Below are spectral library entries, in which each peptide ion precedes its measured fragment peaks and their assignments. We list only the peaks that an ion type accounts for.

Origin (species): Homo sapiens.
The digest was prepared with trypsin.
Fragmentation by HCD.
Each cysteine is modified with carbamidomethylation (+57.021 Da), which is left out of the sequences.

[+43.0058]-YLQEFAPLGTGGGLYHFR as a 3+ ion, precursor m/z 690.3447
183.149 139 [int PL-CO]
207.076 507 [b(1)]
211.144 73 [int PL]
230.112 48 [int QE-CO]
240.097 40 [int QE-H2O]
242.149 148 [int LQ]
249.159 169 [int LY-CO]
258.107 172 [int QE]
268.165 47 [int PLG]
277.117 52 [int EF]
277.154 60 [int LY]
320.160 163 [b(2)]
322.186 71 [y(2)]
371.192 116 [int LQE]
405.175 54 [int QEF]
448.220 46 [b(3)]
453.733 51 [y(8)²⁺]
459.246 74 [y(3)]
476.210 41 [int QEFA]
504.257 56 [y(9)²⁺]
532.765 117 [y(10)²⁺]
577.261 84 [b(4)]
589.304 76 [y(11)²⁺]
622.304 111 [y(4)]
628.829 136 [y(12)-H2O²⁺]
637.834 1000 [y(12)²⁺]
664.347 45 [y(13)-H2O²⁺]
673.352 294 [y(13)²⁺]
746.888 84 [y(14)²⁺]
792.414 54 [y(6)]
802.403 69 [y(15)-H2O²⁺]
811.405 95 [y(15)²⁺]
849.434 109 [y(7)]
866.428 69 [y(16)-H2O²⁺]
866.928 141 [y(16)-NH3²⁺]
875.432 54 [y(16)²⁺]
906.456 298 [y(8)]
1007.501 138 [y(9)]
1046.513 51 [y(10)-H2O]
1064.524 387 [y(10)]
1177.611 120 [y(11)]
1274.661 416 [y(12)]
1345.691 59 [y(13)]
Match probability: 99%

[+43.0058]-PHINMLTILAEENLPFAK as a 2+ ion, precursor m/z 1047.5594
218.151 129 [y(2)]
278.125 780 [b(2)]
391.209 179 [b(3)]
462.273 1000 [y(4)]
505.252 146 [b(4)]
636.295 451 [b(5)]
749.381 204 [b(6)]
818.427 187 [y(7)]
832.419 178 [b(7)-H2O]
850.422 164 [b(7)]
945.487 181 [b(8)-H2O]
947.492 192 [y(8)]
1018.526 474 [y(9)]
1076.580 183 [b(9)]
1131.602 727 [y(10)]
1345.728 456 [y(12)]
1458.812 375 [y(13)]
1589.840 161 [y(14)]
1703.893 803 [y(15)]
Match probability: 99%

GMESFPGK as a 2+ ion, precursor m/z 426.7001
102.055 101 [E immonium]
104.053 69 [M immonium]
120.081 359 [F immonium]
129.102 301 [y(1)-H2O]
130.086 161 [y(1)-NH3]
147.113 218 [y(1)]
161.074 492 [a(2)]
186.123 51 [y(2)-H2O]
189.069 149 [b(2)]
204.134 155 [y(2)]
283.177 65 [y(3)-H2O]
301.187 1000 [y(3)]
448.254 99 [y(4)]
535.286 138 [y(5)]
646.316 141 [y(6)-H2O]
664.329 284 [y(6)]
Match probability: 99%